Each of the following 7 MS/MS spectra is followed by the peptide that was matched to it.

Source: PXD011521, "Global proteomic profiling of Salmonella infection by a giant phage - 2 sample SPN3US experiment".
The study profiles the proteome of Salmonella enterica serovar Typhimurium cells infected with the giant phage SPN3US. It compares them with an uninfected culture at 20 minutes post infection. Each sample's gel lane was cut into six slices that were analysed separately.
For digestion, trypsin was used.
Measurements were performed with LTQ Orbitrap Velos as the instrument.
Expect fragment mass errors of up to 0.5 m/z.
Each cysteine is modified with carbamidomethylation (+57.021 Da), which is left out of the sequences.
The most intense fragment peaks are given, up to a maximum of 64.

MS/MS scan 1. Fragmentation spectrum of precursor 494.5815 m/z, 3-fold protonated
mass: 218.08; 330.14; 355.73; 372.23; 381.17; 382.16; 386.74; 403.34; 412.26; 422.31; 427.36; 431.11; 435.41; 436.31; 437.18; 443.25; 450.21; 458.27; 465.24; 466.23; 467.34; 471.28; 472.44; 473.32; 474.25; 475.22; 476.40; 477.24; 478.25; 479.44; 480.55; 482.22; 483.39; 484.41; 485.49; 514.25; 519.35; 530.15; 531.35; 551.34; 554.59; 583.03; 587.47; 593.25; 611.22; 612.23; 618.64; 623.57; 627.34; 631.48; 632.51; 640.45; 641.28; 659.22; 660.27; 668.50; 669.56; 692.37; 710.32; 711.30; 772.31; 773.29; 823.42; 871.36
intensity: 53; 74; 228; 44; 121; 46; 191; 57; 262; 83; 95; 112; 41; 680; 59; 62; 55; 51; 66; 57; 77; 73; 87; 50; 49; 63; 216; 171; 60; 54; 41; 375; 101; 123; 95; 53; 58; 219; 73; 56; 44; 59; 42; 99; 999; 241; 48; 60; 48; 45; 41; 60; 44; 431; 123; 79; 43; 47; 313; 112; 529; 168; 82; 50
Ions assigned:
y2 +AK	218.08
y3 +Y	381.17
y4 +T	482.22
y5 +E	611.22
y6 +V	710.32
y6^2	355.73
y7 +L	823.42
y7^2	412.26
y11^2	640.45
b4	431.11
b5 +V	530.15
b6 +E	659.22
b6^2	330.14
b7 +L	772.31
b7^2	386.74
b8 +V	871.36
b8^2	436.31
y5-18	593.25
b8-18^2	427.36
y4 13C	483.39
y5 13C	612.23
b6 13C	660.27
y6 13C	711.30
b7 13C	773.29
Peptide: SDDLVELVETYAK [99%]
Modified residues: none
Chemical formula: C65H104N14O25
Intensity explained: 69%
Bond coverage: 9 of 12
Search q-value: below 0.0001
Residues whose order the peaks leave open: S1-D2, D3-L4, A12-K13

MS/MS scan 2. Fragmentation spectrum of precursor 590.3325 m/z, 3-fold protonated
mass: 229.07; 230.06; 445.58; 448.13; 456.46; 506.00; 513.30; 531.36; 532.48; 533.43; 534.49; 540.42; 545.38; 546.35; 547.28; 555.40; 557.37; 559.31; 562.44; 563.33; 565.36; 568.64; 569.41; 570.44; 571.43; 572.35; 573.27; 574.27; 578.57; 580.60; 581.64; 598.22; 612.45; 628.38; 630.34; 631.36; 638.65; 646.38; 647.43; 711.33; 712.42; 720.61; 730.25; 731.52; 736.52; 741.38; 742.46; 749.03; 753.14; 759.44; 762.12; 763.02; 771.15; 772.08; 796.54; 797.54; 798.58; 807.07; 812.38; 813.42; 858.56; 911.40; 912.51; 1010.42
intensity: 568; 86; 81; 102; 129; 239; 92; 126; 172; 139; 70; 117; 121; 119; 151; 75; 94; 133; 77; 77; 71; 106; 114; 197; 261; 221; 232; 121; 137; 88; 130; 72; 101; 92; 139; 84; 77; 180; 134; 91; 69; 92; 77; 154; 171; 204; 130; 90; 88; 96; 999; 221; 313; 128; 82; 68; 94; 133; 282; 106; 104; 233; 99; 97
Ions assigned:
y2 +PL	229.07
y5 +QTT	559.31
y6 +A	630.34
y7 +E	759.44
b6	628.38
b7 +L	741.38
b8 +A	812.38
b9 +V	911.40
b9^2	456.46
b11^2 +VE	570.44
b14^2 +AQT	720.61
b15^2 +T	771.15
y11-18^2	562.44
b15-18^2	762.12
b8 13C	813.42
b9 13C	912.51
Peptide: IVNMVALAVVEAQTTPL [99%]
Modified residues: none
Chemical formula: C79H137N19O24S
Intensity explained: 39%
Bond coverage: 9 of 16
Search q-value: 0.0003
Residues whose order the peaks leave open: I1-A6, Q13-T14, P16-L17

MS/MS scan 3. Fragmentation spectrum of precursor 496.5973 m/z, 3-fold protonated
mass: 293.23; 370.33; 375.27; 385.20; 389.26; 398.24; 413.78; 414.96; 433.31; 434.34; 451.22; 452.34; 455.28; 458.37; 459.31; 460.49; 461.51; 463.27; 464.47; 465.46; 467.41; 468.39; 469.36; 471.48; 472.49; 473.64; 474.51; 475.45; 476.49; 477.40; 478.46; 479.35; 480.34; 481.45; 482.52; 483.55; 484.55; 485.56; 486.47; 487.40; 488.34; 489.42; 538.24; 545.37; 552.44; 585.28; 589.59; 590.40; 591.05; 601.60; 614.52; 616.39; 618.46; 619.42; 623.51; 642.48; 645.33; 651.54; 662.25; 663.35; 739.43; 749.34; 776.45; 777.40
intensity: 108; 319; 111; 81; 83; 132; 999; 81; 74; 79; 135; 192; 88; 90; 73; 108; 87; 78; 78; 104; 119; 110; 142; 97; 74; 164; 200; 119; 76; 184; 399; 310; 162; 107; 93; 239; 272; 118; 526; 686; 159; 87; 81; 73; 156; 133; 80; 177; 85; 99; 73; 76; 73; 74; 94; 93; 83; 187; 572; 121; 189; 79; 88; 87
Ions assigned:
y3 +ITR	389.26
y5 +PV	585.28
y7 +PG	739.43
y7^2	370.33
y8^2 +S	413.78
y10^2 +NY	552.44
y12^2 +VV	651.54
b4	385.20
b6 +NY	662.25
b7 +S	749.34
b7^2	375.27
b9^2 +PG	452.34
y6 or y12-18^2	642.48
b6 13C	663.35
Peptide: ADVVNYSPGPVITR [99%]
Modified residues: none
Chemical formula: C66H106N18O21
Intensity explained: 32%
Bond coverage: 6 of 13
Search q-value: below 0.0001
Residues whose order the peaks leave open: A1-D2, N5-Y6, P8-G9, P10-V11, I12-R14

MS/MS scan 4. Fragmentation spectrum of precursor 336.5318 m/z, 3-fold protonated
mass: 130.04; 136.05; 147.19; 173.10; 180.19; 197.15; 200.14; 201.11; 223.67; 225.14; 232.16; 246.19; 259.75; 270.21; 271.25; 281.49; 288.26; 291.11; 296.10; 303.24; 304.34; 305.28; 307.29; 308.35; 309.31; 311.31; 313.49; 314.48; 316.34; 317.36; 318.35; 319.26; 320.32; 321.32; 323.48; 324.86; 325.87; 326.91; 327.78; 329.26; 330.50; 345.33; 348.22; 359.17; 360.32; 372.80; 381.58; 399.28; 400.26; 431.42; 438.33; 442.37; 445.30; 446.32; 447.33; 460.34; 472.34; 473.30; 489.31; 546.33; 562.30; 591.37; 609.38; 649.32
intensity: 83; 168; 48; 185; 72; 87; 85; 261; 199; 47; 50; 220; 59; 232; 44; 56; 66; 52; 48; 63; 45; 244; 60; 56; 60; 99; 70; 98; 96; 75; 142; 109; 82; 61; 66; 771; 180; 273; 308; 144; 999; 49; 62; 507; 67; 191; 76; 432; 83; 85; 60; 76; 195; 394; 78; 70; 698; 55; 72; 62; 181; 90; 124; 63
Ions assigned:
y1 +K	147.19
y2 +V	246.19
y3 +L	359.17
y4 +S	446.32
y4^2	223.67
y5 +Y	609.38
y5^2	305.28
b2 +RL	270.21
b3 +E	399.28
b3^2	200.14
b4 +Y	562.30
b5 +S	649.32
b7^2 +LV	431.42
y5-18	591.37
b5-18^2	316.34
b6-18^2	372.80
precursor-18^3	330.50
imm Y	136.05
y3 13C	360.32
b3 13C	400.26
y4 13C	447.33
Peptide: RLEYSLVK [99%]
Modified residues: none
Chemical formula: C46H78N12O13
Intensity explained: 46%
Bond coverage: 6 of 7
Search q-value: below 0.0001
Residues whose order the peaks leave open: R1-L2

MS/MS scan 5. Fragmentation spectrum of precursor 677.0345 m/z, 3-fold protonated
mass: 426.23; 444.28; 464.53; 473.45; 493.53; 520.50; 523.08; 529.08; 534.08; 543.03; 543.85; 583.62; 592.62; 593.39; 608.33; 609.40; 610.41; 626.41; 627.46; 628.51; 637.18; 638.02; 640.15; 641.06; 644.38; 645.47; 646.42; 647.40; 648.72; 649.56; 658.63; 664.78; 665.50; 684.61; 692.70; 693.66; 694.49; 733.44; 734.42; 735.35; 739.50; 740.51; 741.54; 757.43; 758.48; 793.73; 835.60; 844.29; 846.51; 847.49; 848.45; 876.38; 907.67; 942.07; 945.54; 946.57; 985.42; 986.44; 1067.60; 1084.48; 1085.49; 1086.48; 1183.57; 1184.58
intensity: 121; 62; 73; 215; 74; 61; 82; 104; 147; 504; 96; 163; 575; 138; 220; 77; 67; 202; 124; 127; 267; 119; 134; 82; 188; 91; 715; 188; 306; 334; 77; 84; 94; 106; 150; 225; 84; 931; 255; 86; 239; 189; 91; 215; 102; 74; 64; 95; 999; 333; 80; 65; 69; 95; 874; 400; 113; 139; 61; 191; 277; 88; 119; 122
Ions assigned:
y6	646.42
y7 +S	733.44
y8 +L	846.51
y9 +V	945.54
y9^2	473.45
y10^2 +V	523.08
y12^2 +NG	608.33
y13^2 +G	637.18
y14^2 +I	693.66
y16^2 +SI	793.73
y17^2 +T	844.29
b6	644.38
b7 +I	757.43
b10^2 +GNG	493.53
b11^2 +V	543.03
b12 +V	1183.57
b12^2	592.62
b13^2 +L	648.72
b14^2 +S	692.70
b18^2	876.38
b4-18	426.23
b11-17	1067.60
b6 13C	645.47
y6 13C	647.40
y7 13C	734.42
b7 13C	758.48
y8 13C	847.49
y9 13C	946.57
Peptide: ENVTSIIGNGVVLSPSALMK [90%]; else ENVTSIIGNGVVLSPAALM[+15.9949]K [5%]
Different peptides fit this precursor.
Modified residues: none
Chemical formula: C88H153N23O29S
Intensity explained: 66%
Bond coverage: 11 of 19
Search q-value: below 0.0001
Residues whose order the peaks leave open: E1-V3, S5-I6, N9-G10, P15-L18, M19-K20

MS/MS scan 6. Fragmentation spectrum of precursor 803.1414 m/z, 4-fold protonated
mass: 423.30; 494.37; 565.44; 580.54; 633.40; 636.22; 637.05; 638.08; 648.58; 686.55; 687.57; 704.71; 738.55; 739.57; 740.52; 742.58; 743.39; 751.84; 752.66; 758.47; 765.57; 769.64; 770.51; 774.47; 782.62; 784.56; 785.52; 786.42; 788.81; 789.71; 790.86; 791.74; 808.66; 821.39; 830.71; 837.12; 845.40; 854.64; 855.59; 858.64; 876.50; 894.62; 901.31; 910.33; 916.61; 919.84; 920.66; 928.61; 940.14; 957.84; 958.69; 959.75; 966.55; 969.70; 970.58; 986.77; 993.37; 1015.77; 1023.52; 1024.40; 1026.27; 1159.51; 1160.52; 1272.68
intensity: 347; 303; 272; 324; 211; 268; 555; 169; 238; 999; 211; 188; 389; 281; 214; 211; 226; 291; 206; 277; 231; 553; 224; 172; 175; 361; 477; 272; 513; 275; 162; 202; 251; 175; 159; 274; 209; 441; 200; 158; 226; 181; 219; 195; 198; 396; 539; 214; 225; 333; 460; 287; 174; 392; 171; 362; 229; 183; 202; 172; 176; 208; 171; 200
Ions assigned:
y3 +YIK	423.30
y4 +A	494.37
y5 +A	565.44
y7 +EA	765.57
y8 +E	894.62
y9 +E	1023.52
y13^2	648.58
y15^2 +EI	769.64
y17^2 +IG	854.64
y18^2 +M	919.84
y19^2 +V	969.70
y20^2 +I	1026.27
b5	633.40
b7 +PQ	858.64
b10 +TEA	1159.51
b11 +I	1272.68
b15^2	837.12
b17^2 +EI	957.84
b18^2 +G	986.77
y8-18	876.50
b10 13C	1160.52
Peptide: LFQEDPQTEAIVMIGEIGGSAEEEAAAYIK [99%]
Modified residues: none
Chemical formula: C141H221N33O50S
Intensity explained: 33%
Bond coverage: 15 of 29
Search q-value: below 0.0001
Residues whose order the peaks leave open: L1-D5, P6-Q7, T8-A10, I14-G15, E16-I17, G19-A21, E24-A25, Y28-K30

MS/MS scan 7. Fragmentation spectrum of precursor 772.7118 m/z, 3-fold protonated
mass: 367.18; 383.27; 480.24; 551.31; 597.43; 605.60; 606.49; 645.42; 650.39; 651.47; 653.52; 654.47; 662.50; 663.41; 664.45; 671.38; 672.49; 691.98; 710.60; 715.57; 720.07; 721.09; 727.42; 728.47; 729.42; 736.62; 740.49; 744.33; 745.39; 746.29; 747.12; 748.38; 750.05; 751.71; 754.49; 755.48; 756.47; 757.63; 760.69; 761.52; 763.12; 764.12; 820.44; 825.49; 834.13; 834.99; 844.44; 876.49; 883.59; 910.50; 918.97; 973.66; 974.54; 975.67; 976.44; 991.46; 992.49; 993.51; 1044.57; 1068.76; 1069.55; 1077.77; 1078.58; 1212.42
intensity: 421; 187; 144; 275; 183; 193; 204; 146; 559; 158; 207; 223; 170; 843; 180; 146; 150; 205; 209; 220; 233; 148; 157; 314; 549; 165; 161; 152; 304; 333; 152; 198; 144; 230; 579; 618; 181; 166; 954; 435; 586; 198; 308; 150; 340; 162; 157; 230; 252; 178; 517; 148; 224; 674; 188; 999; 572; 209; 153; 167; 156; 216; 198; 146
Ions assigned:
y3 +GYK	367.18
y4 +I	480.24
y5 +A	551.31
y6 +V	650.39
y8 +GI	820.44
y10 +GN	991.46
y13^2 +ANL	645.42
b7	763.12
b11	1212.42
b12^2 +L	663.41
b13^2 +G	691.98
b16^2 +NGI	834.13
b17^2 +V	883.59
b18^2 +A	918.97
b19^2 +I	975.67
y10-17	974.54
b12-18^2	654.47
y6 13C	651.47
b7 13C	764.12
y10 13C	992.49
Peptide: NDGTNNFYTANLGNGIVAIGYK [90%]
Modified residues: none
Chemical formula: C102H154N28O34
Intensity explained: 43%
Bond coverage: 10 of 21
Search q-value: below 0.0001
Residues whose order the peaks leave open: N1-F7, Y8-T9, A10-N11, G15-I16, G20-K22